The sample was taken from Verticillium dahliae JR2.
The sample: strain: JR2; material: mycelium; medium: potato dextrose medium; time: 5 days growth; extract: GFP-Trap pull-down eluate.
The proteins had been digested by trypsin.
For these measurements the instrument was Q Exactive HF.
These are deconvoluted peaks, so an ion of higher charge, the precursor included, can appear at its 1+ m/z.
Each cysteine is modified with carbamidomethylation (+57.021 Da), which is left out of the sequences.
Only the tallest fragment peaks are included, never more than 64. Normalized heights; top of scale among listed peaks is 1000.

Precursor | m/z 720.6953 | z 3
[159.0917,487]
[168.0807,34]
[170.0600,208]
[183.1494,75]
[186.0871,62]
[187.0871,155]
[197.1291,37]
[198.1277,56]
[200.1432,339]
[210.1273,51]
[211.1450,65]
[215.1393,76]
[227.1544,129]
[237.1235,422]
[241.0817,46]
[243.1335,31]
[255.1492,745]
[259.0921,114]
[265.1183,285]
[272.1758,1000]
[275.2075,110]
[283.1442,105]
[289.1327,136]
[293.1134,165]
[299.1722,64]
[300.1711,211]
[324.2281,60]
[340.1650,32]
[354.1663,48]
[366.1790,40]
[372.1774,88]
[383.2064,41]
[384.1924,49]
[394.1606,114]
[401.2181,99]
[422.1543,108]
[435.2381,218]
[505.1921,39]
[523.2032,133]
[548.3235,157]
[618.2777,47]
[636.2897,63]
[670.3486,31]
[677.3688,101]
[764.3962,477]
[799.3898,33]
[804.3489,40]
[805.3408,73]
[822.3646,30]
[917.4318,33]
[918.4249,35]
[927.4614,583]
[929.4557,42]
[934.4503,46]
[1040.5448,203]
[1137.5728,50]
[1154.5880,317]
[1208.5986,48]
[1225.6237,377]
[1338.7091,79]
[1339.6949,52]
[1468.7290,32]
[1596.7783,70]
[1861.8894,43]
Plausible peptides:
1) WLTYEELANLYSELCKK (0.99)
Modifications: only the fixed ones | Formula: C99H150N22O30S | Species: Verticillium dahliae | Observed mass: 2159.064 Da
Ions assigned:
- 159.0917: imm(W)
- 186.0871: int. AN
- 197.1291: int. LT-H2O
- 215.1393: int. LT
- 237.1235: int. TY-CO
- 241.0817: int. EE-H2O
- 243.1335: int. EL
- 259.0921: int. EE
- 265.1183: int. TY
- 272.1758: a2
- 275.2075: y2
- 289.1327: int. CK
- 293.1134: int. YE
- 299.1722: int. LAN
- 300.1711: b2
- 354.1663: int. EEL-H2O
- 372.1774: int. EEL
- 383.2064: b3-H2O
- 394.1606: int. TYE
- 401.2181: b3
- 422.1543: int. YEE
- 435.2381: y3
- 523.2032: int. TYEE
- 548.3235: y4
- 677.3688: y5
- 764.3962: y6
- 804.3489: b6-H2O
- 822.3646: b6
- 917.4318: b7-H2O
- 927.4614: y7
- 1040.5448: y8
- 1154.5880: y9
- 1208.5986: y10-NH3
- 1225.6237: y10
- 1338.7091: y11